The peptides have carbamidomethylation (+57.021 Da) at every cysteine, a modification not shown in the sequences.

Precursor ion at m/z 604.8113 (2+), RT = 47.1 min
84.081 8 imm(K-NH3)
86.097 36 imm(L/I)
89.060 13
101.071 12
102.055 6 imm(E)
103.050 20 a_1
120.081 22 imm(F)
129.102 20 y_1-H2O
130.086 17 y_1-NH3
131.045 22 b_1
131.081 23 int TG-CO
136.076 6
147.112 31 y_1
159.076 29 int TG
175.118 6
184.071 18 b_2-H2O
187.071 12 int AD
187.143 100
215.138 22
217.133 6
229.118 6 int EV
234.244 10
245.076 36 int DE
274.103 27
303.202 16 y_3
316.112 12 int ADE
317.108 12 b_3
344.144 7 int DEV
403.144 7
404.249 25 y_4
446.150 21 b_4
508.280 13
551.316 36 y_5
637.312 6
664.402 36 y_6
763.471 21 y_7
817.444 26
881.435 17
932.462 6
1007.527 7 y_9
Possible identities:
#1 [Carbamyl]-SADEVLFTGVK (prob. 99%)
Modifications: carbamylation on the N-terminus; Chemical formula: C53H85N13O19; Calculated mass: 1207.6085 Da; Precursor mass error: -0.3 ppm; Matched intensity: 64%; Bonds covered: 9 of 10; Precursor neutral mass: 1207.608 Da

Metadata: Organism of origin: Homo sapiens. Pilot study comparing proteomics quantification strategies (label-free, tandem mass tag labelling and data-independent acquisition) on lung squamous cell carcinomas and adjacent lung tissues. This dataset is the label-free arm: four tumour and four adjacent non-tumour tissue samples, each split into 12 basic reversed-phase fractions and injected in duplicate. The sample: material: lung tissue; clinical group: lung squamous cell carcinoma tumor; method: label-free LC-MS/MS, Q Exactive, basic reversed-phase fractionation; fraction: bRPLC fraction 09. The digestion used trypsin. Fragmentation method: HCD.